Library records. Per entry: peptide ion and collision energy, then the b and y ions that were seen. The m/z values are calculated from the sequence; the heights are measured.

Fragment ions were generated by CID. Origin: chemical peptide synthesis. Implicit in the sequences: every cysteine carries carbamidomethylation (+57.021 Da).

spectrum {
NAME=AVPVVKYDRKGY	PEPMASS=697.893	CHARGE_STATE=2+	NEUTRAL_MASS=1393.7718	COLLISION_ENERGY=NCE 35
# mass	Height	assignment
367.198	3	y3
466.302	2	b5
514.798	4	b9^2+
523.299	7	y4
564.314	2	y9^2+
578.846	3	b10^2+
594.397	3	b6
607.356	3	b11^2+
612.840	100	y10^2+
638.326	3	y5
662.375	3	y11^2+
801.389	14	y6
872.488	3	b8
929.484	8	y7
1028.589	6	b9
1224.674	3	y10
}

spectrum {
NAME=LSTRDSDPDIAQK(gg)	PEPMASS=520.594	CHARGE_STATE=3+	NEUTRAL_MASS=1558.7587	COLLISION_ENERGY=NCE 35
# mass	Height	assignment
201.123	7	b2
230.629	2	y3^2+
261.156	46	y1
287.171	6	y4^2+
344.685	1	y5^2+
388.183	27	b7^2+
389.214	16	y2
393.211	100	y6^2+
436.709	3	b8^2+
450.725	3	y7^2+
458.272	1	b4
460.251	51	y3
494.241	48	y8^2+
550.765	63	b10^2+
551.754	2	y9^2+
573.336	23	y4
586.283	39	b11^2+
629.805	11	y10^2+
650.312	52	b12^2+
660.331	5	b6
680.329	32	y11^2+
688.362	10	y5
723.845	28	y12^2+
775.358	65	b7
785.415	28	y6
900.442	3	y7
987.438	13	b9
1100.522	3	b10
1171.559	2	b11
}

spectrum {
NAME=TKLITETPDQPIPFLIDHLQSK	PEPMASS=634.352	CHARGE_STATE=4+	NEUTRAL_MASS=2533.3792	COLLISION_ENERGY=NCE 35
# mass	Height	assignment
230.150	2	b2
343.234	2	b3
394.232	4	b7^2+
399.892	2	y10^3+
420.732	1	y7^2+
442.758	2	b8^2+
456.318	14	b4
469.938	15	y12^3+
477.274	1	y8^2+
500.271	4	b9^2+
512.624	2	y13^3+
550.809	5	y9^2+
557.366	6	b5
564.301	14	b10^2+
583.317	78	y15^3+
599.335	44	y10^2+
612.346	4	y5
617.000	37	y16^3+
655.877	5	y11^2+
660.014	5	y17^3+
669.369	4	b12^2+
686.408	11	b6
693.697	21	y18^3+
704.403	100	y12^2+
727.373	2	y6
731.391	4	y19^3+
767.755	2	b20^3+
768.433	13	y13^2+
787.456	28	b7
791.430	1	b14^2+
796.765	2	b21^3+
811.784	2	y21^3+
825.946	6	y14^2+
840.457	1	y7
874.473	34	y15^2+
924.996	6	y16^2+
999.536	4	b9
1127.594	3	b10
}

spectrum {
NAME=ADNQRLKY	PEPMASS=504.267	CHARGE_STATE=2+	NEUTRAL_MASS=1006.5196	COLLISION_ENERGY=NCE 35
# mass	Height	assignment
182.081	9	y1
187.071	7	b2
293.141	2	b5^2+
301.114	2	b3
310.176	11	y2
354.214	2	y5^2+
411.235	100	y6^2+
413.730	23	b7^2+
423.260	18	y3
429.173	2	b4
468.749	16	y7^2+
579.361	8	y4
585.274	14	b5
698.358	57	b6
707.420	6	y5
821.463	5	y6
826.453	13	b7
}

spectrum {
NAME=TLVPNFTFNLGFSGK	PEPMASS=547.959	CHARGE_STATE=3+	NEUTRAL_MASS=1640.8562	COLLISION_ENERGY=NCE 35
# mass	Height	assignment
215.139	19	b2
314.207	11	b3
435.229	6	y8^2+
438.235	3	y4
485.753	10	y9^2+
495.256	31	y5
525.303	6	b5
559.287	2	y10^2+
608.340	6	y6
616.309	3	y11^2+
664.835	68	y12^2+
672.372	10	b6
714.370	100	y13^2+
722.383	10	y7
770.912	2	y14^2+
773.419	5	b7
869.452	5	y8
920.488	2	b8
1034.531	6	b9
}

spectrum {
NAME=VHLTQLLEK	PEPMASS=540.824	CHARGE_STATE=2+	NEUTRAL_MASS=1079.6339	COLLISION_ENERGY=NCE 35
# mass	Height	assignment
237.135	42	b2
276.155	4	y2
350.219	23	b3
389.239	4	y3
451.266	2	b4
491.290	44	y8^2+
502.324	3	y4
579.325	2	b5
630.382	4	y5
692.409	6	b6
731.430	37	y6
805.493	11	b7
844.514	100	y7
934.536	9	b8
}

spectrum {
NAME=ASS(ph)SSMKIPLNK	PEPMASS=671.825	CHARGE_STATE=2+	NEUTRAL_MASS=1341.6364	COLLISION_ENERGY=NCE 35
# mass	Height	assignment
261.156	7	y2
326.075	5	b3
356.739	15	y6^2+
374.240	4	y3
380.141	2	b7^2+
413.107	3	b4
422.260	1	y7^2+
436.683	3	b8^2+
465.776	14	y8^2+
471.293	100	y4
485.209	11	b9^2+
500.139	6	b5
509.292	40	y9^2+
541.751	14	b10^2+
584.377	21	y5
592.791	12	y10^2+
598.773	12	b11^2+
631.179	16	b6
636.307	10	y11^2+
712.472	10	y6
759.274	11	b7
843.512	8	y7
872.358	40	b8
930.544	5	y8
1017.576	23	y9
1082.495	6	b10
1196.538	9	b11
}

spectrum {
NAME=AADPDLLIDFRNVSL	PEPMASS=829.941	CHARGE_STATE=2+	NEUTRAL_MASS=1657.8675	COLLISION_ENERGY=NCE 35
# mass	Height	assignment
258.108	1	b3
432.245	2	y4
470.188	2	b5
583.272	17	b6
588.346	18	y5
614.322	1	b11^2+
671.344	11	b12^2+
696.356	38	b7
701.390	64	y12^2+
720.878	100	b13^2+
735.415	26	y6
758.904	8	y13^2+
764.394	57	b14^2+
809.440	37	b8
850.442	60	y7
924.467	11	b9
963.526	53	y8
1071.536	10	b10
1076.610	30	y9
1189.694	7	y10
1227.637	9	b11
1341.680	4	b12
1401.774	5	y12
1440.748	10	b13
}

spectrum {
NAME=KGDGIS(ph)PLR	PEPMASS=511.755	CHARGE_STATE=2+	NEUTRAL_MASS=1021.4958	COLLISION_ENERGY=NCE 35
# mass	Height	assignment
175.119	18	y1
186.124	6	b2
236.132	1	b5^2+
276.631	5	y4^2+
288.203	6	y2
301.151	29	b3
333.173	2	y5^2+
358.172	6	b4
361.683	7	y6^2+
368.157	4	b7^2+
385.256	100	y3
419.197	6	y7^2+
424.699	9	b8^2+
447.708	4	y8^2+
471.256	40	b5
552.254	28	y4
638.255	13	b6
665.338	5	y5
722.360	29	y6
735.307	1	b7
837.387	7	y7
848.391	13	b8
894.408	34	y8
}

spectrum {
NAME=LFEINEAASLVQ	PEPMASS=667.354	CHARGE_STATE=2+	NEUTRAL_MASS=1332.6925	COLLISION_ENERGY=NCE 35
# mass	Height	assignment
246.145	25	y2
261.160	5	b2
359.229	7	y3
390.202	10	b3
446.261	67	y4
503.286	17	b4
517.298	30	y5
588.335	73	y6
717.378	17	y7
746.372	50	b6
817.409	25	b7
831.421	20	y8
888.446	85	b8
944.505	5	y9
975.478	22	b9
1073.547	5	y10
1088.562	37	b10
1187.631	100	b11
}